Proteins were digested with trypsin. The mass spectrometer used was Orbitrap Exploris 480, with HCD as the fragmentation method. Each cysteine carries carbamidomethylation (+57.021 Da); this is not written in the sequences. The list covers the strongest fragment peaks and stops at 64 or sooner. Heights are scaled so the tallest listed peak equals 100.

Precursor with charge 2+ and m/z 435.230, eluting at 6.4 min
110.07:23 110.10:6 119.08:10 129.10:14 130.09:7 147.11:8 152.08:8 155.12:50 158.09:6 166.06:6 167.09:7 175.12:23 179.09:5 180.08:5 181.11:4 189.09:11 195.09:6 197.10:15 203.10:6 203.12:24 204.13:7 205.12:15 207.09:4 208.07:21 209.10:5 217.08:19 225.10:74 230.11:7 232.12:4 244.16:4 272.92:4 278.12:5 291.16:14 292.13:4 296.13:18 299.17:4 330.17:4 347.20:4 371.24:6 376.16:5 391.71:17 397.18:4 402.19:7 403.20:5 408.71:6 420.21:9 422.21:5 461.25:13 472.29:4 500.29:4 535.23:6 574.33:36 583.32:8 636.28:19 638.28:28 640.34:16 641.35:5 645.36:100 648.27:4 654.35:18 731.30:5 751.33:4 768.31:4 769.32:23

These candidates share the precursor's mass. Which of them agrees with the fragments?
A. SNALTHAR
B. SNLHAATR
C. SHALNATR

The peptide is SHALNATR (C).

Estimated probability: 99%
Annotation:
mz,ion
110.07,imm. H
158.09,y1-17
175.12,y1
181.11,internal HA-28
197.10,a2
207.09,b2-18
209.10,internal HA
225.10,b2
278.12,b3-18
296.13,b3
299.17,internal ALN
330.17,y3-17
347.20,y3
391.71,y7^2
461.25,y4
574.33,y5
645.36,y6